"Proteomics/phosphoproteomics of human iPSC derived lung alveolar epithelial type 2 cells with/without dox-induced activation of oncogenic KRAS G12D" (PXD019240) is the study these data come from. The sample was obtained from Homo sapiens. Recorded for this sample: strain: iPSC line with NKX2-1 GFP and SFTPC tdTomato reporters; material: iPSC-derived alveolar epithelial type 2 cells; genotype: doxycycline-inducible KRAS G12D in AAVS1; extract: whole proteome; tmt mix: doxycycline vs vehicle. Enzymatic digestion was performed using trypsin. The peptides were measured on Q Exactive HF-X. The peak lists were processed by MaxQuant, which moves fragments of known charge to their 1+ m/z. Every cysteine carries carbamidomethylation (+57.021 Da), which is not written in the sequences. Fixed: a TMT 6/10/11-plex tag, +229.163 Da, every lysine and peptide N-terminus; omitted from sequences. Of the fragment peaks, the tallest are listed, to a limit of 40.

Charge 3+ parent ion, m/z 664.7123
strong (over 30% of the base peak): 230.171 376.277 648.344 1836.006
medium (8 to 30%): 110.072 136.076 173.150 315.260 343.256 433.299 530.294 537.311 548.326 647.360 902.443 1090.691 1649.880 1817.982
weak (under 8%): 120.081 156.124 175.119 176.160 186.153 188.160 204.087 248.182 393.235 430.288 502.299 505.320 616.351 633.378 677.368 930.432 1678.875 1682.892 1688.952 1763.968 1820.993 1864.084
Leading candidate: LSGENGDEVKKE (high, 90%)
Formula: C77[13C]12H149N18[15N]3O29 | Monoisotopic mass: 1991.1144 Da | Precursor mass error: +0.4 ppm | Taxon: Homo sapiens | Order not fixed by the main ion series: G3-E4, N5-D7, E8-K10, K11-E12
Labelled peaks:
y2+ 505.32
y5+ 1090.69
y11+ 1649.88
b1+ 343.26
b2+ 430.29
b4+ 616.35
b7+ 902.44
a1+ 315.26
intact tag 230.17